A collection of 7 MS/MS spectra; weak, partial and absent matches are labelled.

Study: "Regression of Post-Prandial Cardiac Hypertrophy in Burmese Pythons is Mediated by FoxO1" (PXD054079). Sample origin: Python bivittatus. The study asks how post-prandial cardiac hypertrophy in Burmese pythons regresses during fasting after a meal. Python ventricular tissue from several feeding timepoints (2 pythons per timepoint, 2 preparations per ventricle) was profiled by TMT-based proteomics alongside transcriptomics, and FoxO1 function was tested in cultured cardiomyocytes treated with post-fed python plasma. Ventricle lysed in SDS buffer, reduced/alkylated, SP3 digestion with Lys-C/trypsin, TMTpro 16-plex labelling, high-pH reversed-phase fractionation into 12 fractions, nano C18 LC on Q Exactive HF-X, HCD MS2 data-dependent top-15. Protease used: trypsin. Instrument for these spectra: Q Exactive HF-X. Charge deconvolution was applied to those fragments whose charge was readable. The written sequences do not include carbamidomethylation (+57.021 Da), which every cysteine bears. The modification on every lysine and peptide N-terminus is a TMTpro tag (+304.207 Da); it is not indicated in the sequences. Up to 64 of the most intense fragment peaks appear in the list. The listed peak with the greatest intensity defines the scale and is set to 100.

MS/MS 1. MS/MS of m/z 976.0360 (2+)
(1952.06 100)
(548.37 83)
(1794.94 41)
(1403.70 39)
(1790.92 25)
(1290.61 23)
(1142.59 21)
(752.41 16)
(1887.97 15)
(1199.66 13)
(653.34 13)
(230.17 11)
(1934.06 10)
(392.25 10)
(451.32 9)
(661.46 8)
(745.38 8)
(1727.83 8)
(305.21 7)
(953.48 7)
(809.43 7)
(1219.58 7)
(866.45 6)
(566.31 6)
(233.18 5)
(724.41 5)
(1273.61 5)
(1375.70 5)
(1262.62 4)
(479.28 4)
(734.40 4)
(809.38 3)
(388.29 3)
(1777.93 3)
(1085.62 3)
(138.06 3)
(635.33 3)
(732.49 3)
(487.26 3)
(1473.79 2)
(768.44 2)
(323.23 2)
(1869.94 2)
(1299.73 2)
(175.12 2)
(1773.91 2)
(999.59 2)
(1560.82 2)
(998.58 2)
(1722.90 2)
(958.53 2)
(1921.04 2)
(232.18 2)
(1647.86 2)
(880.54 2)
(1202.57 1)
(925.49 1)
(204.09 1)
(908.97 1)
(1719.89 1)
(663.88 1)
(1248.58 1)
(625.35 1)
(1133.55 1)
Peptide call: unknown

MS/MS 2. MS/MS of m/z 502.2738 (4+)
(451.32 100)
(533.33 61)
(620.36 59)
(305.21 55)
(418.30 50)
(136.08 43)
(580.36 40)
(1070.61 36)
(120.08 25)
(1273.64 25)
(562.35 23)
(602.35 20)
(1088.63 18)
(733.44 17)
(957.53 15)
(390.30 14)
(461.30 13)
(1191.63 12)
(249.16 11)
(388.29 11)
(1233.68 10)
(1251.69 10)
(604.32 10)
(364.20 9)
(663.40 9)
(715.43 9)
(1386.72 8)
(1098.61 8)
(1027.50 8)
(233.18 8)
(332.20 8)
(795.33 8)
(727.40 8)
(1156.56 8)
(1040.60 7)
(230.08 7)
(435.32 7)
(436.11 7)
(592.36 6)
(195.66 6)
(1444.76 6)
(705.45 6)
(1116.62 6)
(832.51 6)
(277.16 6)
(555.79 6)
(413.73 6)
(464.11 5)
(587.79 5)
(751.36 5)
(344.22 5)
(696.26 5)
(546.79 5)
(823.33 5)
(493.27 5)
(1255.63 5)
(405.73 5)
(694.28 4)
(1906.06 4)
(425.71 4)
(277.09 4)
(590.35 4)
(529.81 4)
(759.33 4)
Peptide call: unassigned

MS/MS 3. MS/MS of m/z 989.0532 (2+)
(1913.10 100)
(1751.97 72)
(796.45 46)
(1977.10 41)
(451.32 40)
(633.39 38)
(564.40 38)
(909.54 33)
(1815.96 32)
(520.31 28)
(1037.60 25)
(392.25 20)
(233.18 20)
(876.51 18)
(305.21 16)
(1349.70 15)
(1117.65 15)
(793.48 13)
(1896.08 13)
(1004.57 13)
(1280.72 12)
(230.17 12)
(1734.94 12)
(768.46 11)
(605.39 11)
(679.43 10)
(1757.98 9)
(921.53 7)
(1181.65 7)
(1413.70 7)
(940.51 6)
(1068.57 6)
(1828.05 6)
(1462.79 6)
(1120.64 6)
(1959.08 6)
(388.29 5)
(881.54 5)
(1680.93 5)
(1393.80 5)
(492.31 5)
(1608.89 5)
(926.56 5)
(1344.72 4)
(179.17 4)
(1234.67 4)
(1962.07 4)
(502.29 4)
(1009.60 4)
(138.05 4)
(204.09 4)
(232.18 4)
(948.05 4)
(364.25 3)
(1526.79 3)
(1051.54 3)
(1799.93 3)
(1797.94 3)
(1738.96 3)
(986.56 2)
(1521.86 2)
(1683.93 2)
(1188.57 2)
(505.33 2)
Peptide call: SQLYLQM[+15.9949]DNLK - 65% / SQLYLQM[+15.9949]NDLK - 5%
Fragment matches (best match):
- intact tag, 305.21
- a1, 364.25
- b1, 392.25
- y1, 451.32
- a2, 492.31
- b2-H2O, 502.29
- b2, 520.31
- y2, 564.40
- a3, 605.39
- b3, 633.39
- a4, 768.46
- y4, 793.48
- b4, 796.45
- y5-CH4SO, 876.51
- a5, 881.54
- b5, 909.54
- y5, 940.51
- y6-CH4SO, 1004.57
- a6, 1009.60
- b6, 1037.60
- y6-NH3, 1051.54
- y6, 1068.57
- y7-CH4SO, 1117.65
- b7-CH4SO, 1120.64
- y7, 1181.65
- y8-CH4SO, 1280.72
- y8, 1344.72
- b9-CH4SO, 1349.70
- y9-CH4SO, 1393.80
- b9, 1413.70
- b10-CH4SO, 1462.79
- y10-CH4SO, 1521.86
- b10, 1526.79
- parent, 1977.10

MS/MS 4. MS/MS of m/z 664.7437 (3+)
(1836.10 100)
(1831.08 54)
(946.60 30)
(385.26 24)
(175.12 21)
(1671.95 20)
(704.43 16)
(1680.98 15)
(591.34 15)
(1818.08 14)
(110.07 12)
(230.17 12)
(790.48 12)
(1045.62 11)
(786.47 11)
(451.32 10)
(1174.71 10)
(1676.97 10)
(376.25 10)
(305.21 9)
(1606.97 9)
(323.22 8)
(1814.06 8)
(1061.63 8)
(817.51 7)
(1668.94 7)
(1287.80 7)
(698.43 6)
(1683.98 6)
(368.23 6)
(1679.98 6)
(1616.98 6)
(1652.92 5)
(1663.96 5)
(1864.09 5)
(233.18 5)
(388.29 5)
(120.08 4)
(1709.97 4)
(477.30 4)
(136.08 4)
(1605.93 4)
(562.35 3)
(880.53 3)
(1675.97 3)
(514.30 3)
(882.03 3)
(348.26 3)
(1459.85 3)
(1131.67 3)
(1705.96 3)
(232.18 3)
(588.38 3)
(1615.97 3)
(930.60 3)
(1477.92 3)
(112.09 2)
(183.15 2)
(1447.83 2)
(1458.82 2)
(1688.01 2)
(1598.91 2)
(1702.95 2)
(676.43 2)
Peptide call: ATNLLLDKEPLR isolated at M+1 - 99%
Formula: C77[13C]14H157N19[15N]4O25
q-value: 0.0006
Protein: Peroxiredoxin-5 (PRDX5, A0A9F2R2Y3)
Fragment matches:
- immonium R-NH3, 112.09
- y1, 175.12
- intact tag, 305.21
- a1, 348.26
- y3-NH3, 368.23
- b1, 376.25
- y3, 385.26
- b2, 477.30
- y4, 514.30
- b3, 591.34
- a4, 676.43
- b4, 704.43
- b5, 817.51
- b6, 930.60
- y5, 946.60
- b7, 1045.62
- y6, 1061.63
- y7, 1174.71
- y8, 1287.80
- b8, 1477.92
- b9, 1606.97
- y11, 1615.97
- y11 isotope, 1616.98

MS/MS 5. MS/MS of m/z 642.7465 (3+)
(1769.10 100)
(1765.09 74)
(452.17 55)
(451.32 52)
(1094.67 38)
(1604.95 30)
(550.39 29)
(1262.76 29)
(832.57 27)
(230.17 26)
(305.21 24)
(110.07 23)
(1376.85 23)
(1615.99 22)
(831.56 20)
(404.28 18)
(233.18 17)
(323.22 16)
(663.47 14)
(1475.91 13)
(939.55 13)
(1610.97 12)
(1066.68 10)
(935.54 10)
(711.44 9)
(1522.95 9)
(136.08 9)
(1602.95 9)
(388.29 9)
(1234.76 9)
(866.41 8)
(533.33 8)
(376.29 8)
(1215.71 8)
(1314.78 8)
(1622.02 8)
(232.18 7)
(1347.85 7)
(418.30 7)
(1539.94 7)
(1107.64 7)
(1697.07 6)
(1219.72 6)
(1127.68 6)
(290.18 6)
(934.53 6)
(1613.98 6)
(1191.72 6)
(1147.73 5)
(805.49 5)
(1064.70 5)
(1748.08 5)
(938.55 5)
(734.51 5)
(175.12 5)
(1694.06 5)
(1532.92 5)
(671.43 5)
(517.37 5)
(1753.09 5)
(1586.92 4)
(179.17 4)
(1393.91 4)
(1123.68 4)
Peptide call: VEKEPAIVK isolated at M+1 - 99%
Formula: C70[13C]21H156N14[15N]6O23
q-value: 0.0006
Protein: Eukaryotic translation initiation factor 5B (EIF5B, A0A9F5MWX5)
Fragment matches:
- intact tag, 305.21
- a1, 376.29
- b1, 404.28
- y1, 451.32
- b2, 533.33
- y2, 550.39
- y3, 663.47
- y4, 734.51
- y5, 831.56
- y5 isotope, 832.57
- a4, 1066.68
- b4, 1094.67
- b5, 1191.72
- a6, 1234.76
- b6, 1262.76

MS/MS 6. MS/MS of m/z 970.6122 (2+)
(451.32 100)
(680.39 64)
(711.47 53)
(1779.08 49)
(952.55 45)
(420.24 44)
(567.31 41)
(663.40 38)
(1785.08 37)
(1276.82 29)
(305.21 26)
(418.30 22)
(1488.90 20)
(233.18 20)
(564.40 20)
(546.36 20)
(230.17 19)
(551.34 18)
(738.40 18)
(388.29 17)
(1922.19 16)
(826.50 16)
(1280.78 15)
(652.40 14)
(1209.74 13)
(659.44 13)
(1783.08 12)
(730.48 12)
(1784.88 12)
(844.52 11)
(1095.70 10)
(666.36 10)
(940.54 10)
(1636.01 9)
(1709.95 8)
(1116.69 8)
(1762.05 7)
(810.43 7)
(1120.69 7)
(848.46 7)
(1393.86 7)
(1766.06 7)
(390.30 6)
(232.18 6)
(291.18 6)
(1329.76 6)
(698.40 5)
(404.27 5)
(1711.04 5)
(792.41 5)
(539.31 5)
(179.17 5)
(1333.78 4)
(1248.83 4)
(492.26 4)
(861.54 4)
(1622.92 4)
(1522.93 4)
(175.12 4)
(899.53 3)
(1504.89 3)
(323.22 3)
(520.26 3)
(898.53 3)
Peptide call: LQLANKPDK isolated at M+1 - 99%
Formula: C69[13C]21H154N16[15N]6O23
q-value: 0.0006
Protein: Sorting nexin-2 (SNX2, A0A9F2N958)
Fragment matches:
- intact tag, 305.21
- a1, 390.30
- b1, 418.30
- y1, 451.32
- b2, 546.36
- b3, 659.44
- y3, 663.40
- b4, 730.48
- b5, 844.52
- y4, 1095.70
- y5, 1209.74
- a6, 1248.83
- b6, 1276.82
- y6, 1280.78
- y7, 1393.86
- b8, 1488.90
- y8-NH3, 1504.89

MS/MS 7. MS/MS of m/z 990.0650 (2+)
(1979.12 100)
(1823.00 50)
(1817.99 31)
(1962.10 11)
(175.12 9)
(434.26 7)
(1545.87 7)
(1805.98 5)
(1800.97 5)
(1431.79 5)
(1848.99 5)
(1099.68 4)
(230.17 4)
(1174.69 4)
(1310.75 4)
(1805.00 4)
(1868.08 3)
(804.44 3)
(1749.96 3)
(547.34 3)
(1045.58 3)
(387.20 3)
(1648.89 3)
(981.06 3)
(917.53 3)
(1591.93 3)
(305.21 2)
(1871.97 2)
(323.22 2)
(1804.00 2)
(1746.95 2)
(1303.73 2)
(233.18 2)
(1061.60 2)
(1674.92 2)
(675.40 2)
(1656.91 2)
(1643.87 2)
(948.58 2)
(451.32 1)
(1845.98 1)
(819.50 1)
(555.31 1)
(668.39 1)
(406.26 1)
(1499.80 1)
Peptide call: EIQELQNKPDR isolated at M+1 - 99%
Formula: C73[13C]14H146N20[15N]4O27
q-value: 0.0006
Protein: Afadin (AFDN, A0A9F3QVP2)
Fragment matches:
- y1, 175.12
- intact tag, 305.21
- y3, 387.20
- a1, 406.26
- b1, 434.26
- b2, 547.34
- b3, 675.40
- b4, 804.44
- y4, 819.50
- b5, 917.53
- b6, 1045.58
- y6, 1061.60
- y7, 1174.69
- y8, 1303.73
- y9, 1431.79
- b8, 1591.93
- b10, 1804.00
- b10 isotope, 1805.00